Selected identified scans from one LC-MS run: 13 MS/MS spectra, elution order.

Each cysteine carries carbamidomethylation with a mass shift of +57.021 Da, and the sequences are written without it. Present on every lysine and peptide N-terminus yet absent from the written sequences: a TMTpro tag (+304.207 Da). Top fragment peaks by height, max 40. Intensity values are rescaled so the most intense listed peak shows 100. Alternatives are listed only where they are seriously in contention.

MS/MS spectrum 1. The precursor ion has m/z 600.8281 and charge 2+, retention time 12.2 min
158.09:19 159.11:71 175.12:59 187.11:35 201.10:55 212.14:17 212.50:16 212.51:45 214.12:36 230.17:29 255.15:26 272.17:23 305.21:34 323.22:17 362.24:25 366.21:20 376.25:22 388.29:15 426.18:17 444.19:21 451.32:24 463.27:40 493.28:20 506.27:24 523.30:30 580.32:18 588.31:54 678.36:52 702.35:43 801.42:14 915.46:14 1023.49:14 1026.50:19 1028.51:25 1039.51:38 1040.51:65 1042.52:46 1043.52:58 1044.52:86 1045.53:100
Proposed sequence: GMQGPPGPR [99%]
Bond coverage: 6 of 8
Peak identities: {"175.12": "y1", "678.36": "b4", "305.21": "cleaved tag", "523.30": "y5", "255.15": "y2-NH3", "362.24": "b1", "506.27": "y5-NH3", "272.17": "y2", "493.28": "b2", "158.09": "y1-NH3", "580.32": "y6"}

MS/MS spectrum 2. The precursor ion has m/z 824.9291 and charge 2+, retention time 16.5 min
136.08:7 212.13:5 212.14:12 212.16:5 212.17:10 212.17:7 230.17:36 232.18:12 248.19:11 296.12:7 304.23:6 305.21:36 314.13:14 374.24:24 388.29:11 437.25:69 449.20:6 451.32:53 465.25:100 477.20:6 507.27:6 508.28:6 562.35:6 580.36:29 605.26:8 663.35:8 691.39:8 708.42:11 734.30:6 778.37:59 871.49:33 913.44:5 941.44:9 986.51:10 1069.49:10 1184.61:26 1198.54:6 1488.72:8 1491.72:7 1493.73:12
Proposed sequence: CPTDYQEK [99%]
Bond coverage: 6 of 7
Peak identities: {"465.25": "b1", "437.25": "a1", "778.37": "b4", "451.32": "y1", "305.21": "cleaved tag", "871.49": "y4", "580.36": "y2", "1184.61": "y7", "314.13": "internal PTD", "708.42": "y3", "1069.49": "b6", "986.51": "y5", "941.44": "b5", "691.39": "y3-NH3", "605.26": "internal PTDYQ", "663.35": "b3", "296.12": "internal PTD-H2O", "136.08": "immonium Y", "734.30": "internal PTDYQE", "477.20": "internal PTDY", "562.35": "y2-H2O", "1198.54": "b7", "913.44": "a5"}

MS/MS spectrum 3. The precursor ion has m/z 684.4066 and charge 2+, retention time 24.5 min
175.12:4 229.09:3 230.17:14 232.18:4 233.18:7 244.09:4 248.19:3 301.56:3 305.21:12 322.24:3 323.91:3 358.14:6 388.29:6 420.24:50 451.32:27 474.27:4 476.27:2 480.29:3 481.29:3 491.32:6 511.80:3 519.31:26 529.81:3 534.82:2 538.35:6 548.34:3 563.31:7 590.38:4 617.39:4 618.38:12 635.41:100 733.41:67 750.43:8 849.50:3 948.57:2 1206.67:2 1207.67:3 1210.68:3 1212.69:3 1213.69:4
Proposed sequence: DVVDPSK [99%]
Bond coverage: 6 of 6
Peak identities: {"635.41": "y3", "733.41": "b4", "420.24": "b1", "451.32": "y1", "519.31": "b2", "618.38": "b3", "305.21": "cleaved tag", "750.43": "y4", "538.35": "y2", "491.32": "a2", "617.39": "y3-H2O", "590.38": "a3", "849.50": "y5", "948.57": "y6"}

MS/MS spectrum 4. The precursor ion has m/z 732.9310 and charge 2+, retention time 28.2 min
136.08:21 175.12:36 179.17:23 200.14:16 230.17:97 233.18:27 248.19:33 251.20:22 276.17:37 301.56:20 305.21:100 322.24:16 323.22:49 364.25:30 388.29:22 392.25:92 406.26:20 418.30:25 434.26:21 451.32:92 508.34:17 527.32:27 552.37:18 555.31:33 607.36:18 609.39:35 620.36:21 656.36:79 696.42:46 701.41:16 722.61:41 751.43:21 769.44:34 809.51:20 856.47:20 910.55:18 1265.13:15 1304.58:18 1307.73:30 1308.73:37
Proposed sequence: SYTLSGTK [99%]
Bond coverage: 7 of 7
Peak identities: {"305.21": "cleaved tag", "451.32": "y1", "392.25": "b1", "656.36": "b3", "696.42": "y4", "609.39": "y3", "769.44": "b4", "555.31": "b2", "364.25": "a1", "527.32": "a2", "136.08": "immonium Y", "751.43": "b4-H2O", "856.47": "b5", "809.51": "y5", "910.55": "y6", "552.37": "y2"}

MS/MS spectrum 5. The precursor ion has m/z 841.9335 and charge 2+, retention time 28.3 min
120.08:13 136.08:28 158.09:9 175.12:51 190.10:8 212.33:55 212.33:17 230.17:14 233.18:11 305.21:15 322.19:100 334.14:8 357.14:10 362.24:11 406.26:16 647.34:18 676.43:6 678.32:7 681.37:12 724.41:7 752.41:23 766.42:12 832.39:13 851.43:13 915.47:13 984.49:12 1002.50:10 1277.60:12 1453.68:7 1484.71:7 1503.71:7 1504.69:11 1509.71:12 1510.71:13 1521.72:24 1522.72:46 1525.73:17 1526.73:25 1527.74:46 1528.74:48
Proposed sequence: TTSSAYSYTLER [99%]
Bond coverage: 6 of 11
Peak identities: {"175.12": "y1", "136.08": "immonium Y", "752.41": "b5", "406.26": "b1", "305.21": "cleaved tag", "915.47": "b6", "681.37": "b4", "984.49": "b7-H2O", "1277.60": "y11", "1002.50": "b7", "158.09": "y1-NH3", "724.41": "a5"}

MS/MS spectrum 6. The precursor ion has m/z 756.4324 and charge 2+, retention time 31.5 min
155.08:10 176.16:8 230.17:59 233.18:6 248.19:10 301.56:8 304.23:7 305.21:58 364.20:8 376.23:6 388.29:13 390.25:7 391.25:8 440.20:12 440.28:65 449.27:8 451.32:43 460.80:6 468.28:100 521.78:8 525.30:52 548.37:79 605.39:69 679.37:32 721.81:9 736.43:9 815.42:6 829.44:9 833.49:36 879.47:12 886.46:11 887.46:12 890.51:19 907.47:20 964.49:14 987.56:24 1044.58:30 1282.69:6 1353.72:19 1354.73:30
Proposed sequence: YGPGPMGPK [99%]
Bond coverage: 8 of 8
Peak identities: {"468.28": "b1", "548.37": "y2", "605.39": "y3", "440.28": "a1", "305.21": "cleaved tag", "525.30": "b2", "451.32": "y1", "833.49": "y5", "679.37": "b4", "1044.58": "y8", "987.56": "y7", "907.47": "b6", "890.51": "y6", "964.49": "b7", "879.47": "a6", "440.20": "internal PGPMG", "155.08": "internal GP", "736.43": "y4"}

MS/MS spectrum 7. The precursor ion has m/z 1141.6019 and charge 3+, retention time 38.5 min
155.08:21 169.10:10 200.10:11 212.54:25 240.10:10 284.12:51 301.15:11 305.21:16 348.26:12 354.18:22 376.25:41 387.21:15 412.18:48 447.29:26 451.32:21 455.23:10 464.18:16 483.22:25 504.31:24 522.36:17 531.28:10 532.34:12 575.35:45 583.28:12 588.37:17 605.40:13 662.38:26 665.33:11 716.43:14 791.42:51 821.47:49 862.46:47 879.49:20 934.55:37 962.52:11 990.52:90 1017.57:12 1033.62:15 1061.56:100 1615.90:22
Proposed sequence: AAGASEAQAPGEQASLPAGQTQVLSEM[Oxidation]AK [90%]
Bond coverage: 11 of 28
Peak identities: {"1061.56": "b9", "990.52": "b8", "284.12": "internal PGE", "791.42": "b6", "821.47": "y5-CH4SO", "412.18": "internal PGEQ", "862.46": "b7", "575.35": "b4", "376.25": "b1", "934.55": "y6-CH4SO", "662.38": "b5", "447.29": "b2", "483.22": "internal PGEQA", "504.31": "b3", "1615.90": "y13-CH4SO", "354.18": "internal QAPG", "155.08": "internal PG", "451.32": "y1", "522.36": "y2", "305.21": "cleaved tag", "1033.62": "y7-CH4SO", "605.40": "y3-CH4SO", "348.26": "a1", "583.28": "internal PAGQTQ", "200.10": "internal AQ", "962.52": "a8", "169.10": "internal AP", "455.23": "internal PAGQT"}

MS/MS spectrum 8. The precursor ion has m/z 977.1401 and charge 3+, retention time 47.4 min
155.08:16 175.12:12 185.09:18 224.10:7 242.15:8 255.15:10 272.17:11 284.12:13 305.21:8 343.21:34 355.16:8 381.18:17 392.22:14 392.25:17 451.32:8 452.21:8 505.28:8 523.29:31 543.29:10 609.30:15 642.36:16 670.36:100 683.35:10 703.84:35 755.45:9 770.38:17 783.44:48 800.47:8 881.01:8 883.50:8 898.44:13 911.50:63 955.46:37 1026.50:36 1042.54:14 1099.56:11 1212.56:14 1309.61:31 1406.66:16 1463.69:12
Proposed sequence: SMFLQMGTTTGPPGEAGGASGM[Oxidation]AEAPR [90%]
Bond coverage: 11 of 26
Peak identities: {"670.36": "b3", "911.50": "b5", "783.44": "b4", "955.46": "y11-CH4SO", "1026.50": "y12-CH4SO", "343.21": "y3", "523.29": "b2", "1309.61": "y15-CH4SO", "770.38": "y8-CH4SO", "381.18": "internal PPGE", "392.25": "b1", "155.08": "internal GP", "642.36": "a3", "1406.66": "y16-CH4SO", "1042.54": "b6", "1212.56": "y14-CH4SO", "284.12": "internal PGE", "898.44": "y10-CH4SO", "175.12": "y1", "1463.69": "y17-CH4SO", "272.17": "y2", "1099.56": "b7", "683.35": "y7-CH4SO", "543.29": "y5", "255.15": "y2-NH3", "755.45": "a4", "305.21": "cleaved tag", "242.15": "internal LQ", "452.21": "internal PPGEA", "355.16": "internal PGEA", "883.50": "a5", "505.28": "b2-H2O"}

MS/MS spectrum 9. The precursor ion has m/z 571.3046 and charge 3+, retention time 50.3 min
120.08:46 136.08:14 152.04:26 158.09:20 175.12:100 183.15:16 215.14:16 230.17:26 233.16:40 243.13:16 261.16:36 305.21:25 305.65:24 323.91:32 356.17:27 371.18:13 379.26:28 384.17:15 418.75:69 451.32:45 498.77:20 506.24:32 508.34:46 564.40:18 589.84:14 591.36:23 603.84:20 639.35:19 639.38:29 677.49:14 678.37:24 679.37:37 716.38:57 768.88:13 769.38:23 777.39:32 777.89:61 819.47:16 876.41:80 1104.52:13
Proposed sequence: FRLDCPLAMER [99%]
Bond coverage: 6 of 10
Peak identities: {"175.12": "y1", "876.41": "y7", "418.75": "b4²⁺", "716.38": "y6", "120.08": "immonium F", "506.24": "y4", "305.21": "cleaved tag", "591.36": "b2-NH3", "498.77": "b5²⁺", "603.84": "b7²⁺", "158.09": "y1-NH3", "639.35": "b8²⁺", "819.47": "b4-NH3", "1104.52": "y9", "371.18": "internal CPL"}

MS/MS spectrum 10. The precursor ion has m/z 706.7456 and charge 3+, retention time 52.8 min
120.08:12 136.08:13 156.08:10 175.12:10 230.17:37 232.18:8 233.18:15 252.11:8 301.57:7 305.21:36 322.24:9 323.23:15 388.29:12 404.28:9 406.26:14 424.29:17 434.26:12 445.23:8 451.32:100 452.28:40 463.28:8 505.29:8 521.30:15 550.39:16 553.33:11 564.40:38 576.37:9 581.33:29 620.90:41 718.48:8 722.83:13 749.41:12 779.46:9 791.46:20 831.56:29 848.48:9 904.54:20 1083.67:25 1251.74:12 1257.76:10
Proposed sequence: TGLSQLHNALNDVK [99%]
Bond coverage: 9 of 13
Peak identities: {"451.32": "y1", "305.21": "cleaved tag", "904.54": "b6", "791.46": "b5", "550.39": "y2", "521.30": "b7²⁺", "406.26": "b1", "576.37": "b3", "779.46": "y4", "463.28": "b2"}

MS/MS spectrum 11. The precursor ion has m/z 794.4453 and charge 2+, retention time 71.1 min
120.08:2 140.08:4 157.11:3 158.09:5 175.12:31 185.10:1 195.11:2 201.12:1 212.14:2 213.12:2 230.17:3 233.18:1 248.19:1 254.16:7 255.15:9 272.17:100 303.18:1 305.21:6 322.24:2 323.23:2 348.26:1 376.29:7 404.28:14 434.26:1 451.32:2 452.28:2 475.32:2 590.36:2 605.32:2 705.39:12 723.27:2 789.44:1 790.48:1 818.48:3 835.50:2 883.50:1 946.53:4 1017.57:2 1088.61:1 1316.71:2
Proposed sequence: VWDLQAALDPR [99%]
Bond coverage: 9 of 10
Peak identities: {"272.17": "y2", "175.12": "y1", "404.28": "b1", "705.39": "b3", "255.15": "y2-NH3", "376.29": "a1", "254.16": "y2-H2O", "305.21": "cleaved tag", "158.09": "y1-NH3", "946.53": "b5", "818.48": "b4", "157.11": "y1-H2O", "590.36": "b2", "1017.57": "b6", "1316.71": "b9", "1088.61": "b7", "883.50": "y8", "790.48": "a4"}

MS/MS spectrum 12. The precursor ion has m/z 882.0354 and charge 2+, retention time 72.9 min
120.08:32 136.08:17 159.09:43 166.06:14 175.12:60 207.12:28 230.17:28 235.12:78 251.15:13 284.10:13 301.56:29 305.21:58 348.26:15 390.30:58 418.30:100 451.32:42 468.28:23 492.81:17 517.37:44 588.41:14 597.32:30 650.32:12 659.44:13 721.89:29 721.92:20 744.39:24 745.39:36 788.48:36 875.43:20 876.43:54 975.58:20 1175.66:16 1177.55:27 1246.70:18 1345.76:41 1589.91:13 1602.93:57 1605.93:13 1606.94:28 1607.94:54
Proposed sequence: LVAAELTSSSVLIR [90%]
Bond coverage: 6 of 13
Peak identities: {"418.30": "b1", "175.12": "y1", "305.21": "cleaved tag", "390.30": "a1", "517.37": "b2", "1345.76": "y13", "788.48": "b5", "975.58": "y9", "1246.70": "y12", "1175.66": "y11", "588.41": "b3", "659.44": "b4"}

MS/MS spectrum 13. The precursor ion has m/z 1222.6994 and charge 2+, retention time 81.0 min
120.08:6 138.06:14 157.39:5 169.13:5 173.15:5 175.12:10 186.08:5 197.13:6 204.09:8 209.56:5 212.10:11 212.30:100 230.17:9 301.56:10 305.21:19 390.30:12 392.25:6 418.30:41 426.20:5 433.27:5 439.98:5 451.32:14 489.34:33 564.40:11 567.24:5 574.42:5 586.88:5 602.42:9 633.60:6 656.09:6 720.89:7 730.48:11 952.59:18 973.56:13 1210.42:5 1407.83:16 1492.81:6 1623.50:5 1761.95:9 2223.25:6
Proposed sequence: LALQQDLTSM[Oxidation]APGLVIQAVR [90%]
Bond coverage: 7 of 19
Peak identities: {"418.30": "b1", "489.34": "b2", "305.21": "cleaved tag", "952.59": "y9", "1407.83": "y14-CH4SO", "973.56": "b6", "390.30": "a1", "730.48": "b4", "175.12": "y1", "602.42": "b3", "1492.81": "b11", "574.42": "a3"}

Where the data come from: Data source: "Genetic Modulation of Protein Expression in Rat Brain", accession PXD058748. The analysed material came from Rattus norvegicus. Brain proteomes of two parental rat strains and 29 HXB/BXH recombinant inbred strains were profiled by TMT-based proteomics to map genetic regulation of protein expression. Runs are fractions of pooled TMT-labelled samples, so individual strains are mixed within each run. The sample: material: whole brain. Enzyme: trypsin. Fragmentation: HCD; instrument: Orbitrap Fusion.